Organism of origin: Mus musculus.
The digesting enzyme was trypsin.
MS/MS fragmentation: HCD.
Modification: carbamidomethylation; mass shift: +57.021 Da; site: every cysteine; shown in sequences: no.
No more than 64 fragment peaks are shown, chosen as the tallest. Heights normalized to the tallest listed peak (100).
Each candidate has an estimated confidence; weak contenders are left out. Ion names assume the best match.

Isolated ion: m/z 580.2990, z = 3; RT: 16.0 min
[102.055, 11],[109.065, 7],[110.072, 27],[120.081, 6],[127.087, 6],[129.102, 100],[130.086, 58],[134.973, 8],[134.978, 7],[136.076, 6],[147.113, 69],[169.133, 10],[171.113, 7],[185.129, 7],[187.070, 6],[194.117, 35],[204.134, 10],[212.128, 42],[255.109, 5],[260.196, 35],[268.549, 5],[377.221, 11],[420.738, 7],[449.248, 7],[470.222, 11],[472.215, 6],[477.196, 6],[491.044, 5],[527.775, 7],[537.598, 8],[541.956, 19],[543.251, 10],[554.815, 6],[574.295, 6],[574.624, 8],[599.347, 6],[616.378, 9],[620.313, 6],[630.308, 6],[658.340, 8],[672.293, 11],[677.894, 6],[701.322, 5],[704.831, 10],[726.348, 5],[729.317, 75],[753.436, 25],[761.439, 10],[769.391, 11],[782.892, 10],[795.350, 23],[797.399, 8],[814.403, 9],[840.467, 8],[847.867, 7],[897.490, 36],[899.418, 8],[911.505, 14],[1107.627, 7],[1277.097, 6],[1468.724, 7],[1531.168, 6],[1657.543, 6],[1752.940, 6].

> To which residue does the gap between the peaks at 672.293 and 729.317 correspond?
They sit 57.024 apart, and that matches glycine (G) (residue mass 57.021).

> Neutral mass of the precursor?
In daltons, 1737.875, from (m/z − 1.00728) × 3.

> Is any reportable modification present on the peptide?
No, nothing to report.

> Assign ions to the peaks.
129.102 → y1-H2O
729.317 → b7
147.113 → y1
130.086 → y1-NH3
897.490 → y8
260.196 → y2
110.072 → immonium H
753.436 → y6
541.956 → y15^3+
672.293 → b6
377.221 → y6^2+
102.055 → immonium E
543.251 → b5
704.831 → b13^2+
616.378 → y5
840.467 → y7
899.418 → b9
574.624 → prec-NH3^3+
420.738 → y7^2+
449.248 → y8^2+
185.129 → int AI
171.113 → int GL
599.347 → y5-NH3
472.215 → b4
574.295 → prec-H2O^3+
187.070 → int EG
701.322 → a7
255.109 → b2-NH3

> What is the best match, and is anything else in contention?
DREAAEGLGSHERAIK
Estimated probability: 99%